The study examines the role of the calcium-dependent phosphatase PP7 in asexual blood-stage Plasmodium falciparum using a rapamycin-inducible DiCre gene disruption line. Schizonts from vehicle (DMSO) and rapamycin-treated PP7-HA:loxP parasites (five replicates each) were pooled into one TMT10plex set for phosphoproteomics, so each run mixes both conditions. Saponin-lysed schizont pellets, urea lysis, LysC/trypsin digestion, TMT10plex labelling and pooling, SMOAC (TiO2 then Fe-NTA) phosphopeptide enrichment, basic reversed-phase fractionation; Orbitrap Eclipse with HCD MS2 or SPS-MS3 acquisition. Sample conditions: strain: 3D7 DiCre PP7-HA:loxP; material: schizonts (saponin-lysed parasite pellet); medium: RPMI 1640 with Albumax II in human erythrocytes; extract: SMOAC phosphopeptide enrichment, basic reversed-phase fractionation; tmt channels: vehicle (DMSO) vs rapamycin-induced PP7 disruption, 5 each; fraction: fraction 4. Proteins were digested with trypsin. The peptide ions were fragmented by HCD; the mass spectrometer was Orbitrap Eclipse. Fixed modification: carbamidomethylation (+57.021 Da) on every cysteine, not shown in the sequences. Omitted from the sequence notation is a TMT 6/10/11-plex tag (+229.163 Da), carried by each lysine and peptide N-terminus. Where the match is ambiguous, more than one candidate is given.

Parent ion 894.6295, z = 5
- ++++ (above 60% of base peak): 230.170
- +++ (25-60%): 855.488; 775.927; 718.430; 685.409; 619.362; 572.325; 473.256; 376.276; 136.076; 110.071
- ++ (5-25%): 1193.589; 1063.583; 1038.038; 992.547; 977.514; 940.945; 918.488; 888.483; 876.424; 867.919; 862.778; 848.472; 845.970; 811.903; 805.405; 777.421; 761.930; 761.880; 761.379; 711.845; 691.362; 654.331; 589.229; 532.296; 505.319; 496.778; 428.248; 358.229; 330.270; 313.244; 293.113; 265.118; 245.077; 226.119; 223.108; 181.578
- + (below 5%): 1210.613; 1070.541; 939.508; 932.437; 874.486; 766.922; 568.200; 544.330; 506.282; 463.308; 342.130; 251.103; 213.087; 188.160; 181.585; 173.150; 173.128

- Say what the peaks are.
  376.276 (y1 +K) | 505.319 (y2 +E) | 619.362 (y3 +N) | 718.430 (y4 +V) | 855.488 (y5 +H) | 428.248 (y5 2+) | 992.547 (y6 +H) | 496.778 (y6 2+) | 1063.583 (y7 +A) | 532.296 (y7 2+) | 654.331 (y9 2+ +ED) | 711.845 (y10 2+ +D) | 761.379 (y11 2+ +V) | 811.903 (y12 2+ +T) | 876.424 (y13 2+ +E) | 940.945 (y14 2+ +E) | 358.229 (b1 +Q) | 473.256 (b2 +D) | 572.325 (b3 +V) | 685.409 (b4 +L) | 848.472 (b5 +Y) | 977.514 (b6 +E) | 1193.589 (b8 +TD) | 775.927 (b9 2+ +K) | 888.483 (b11 2+ +PQ) | 867.919 (y13-NH3 2+) | 932.437 (y14-NH3 2+) | 766.922 (b9-H2O 2+) | 544.330 (a3) | 223.108 (SY-CO internal) | 226.119 (PQ internal) | 245.077 (DE internal) | 251.103 (SY internal) | 265.118 (YE-CO internal) | 293.113 (YE internal) | 589.229 (PQTM(ox)D internal) | 110.071 (imm(H)) | 136.076 (imm(Y)) | 230.170 (whole tag) | 761.880 (y11 2+ isotope)

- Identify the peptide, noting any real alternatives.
  QDVLYETDKPQTM(ox)DEASYEETVDEDAHHVNEK
ID confidence: 0.99

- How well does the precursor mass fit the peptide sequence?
  We calculate m/z 894.6295, so the error is +0.1 ppm.

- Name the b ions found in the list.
  b1, b2, b3, b4, b5, b6, b8, b9 and b11.

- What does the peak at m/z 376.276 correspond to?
  The peak at m/z 376.276 belongs to y1, i.e. the last residue (K), charge 1+.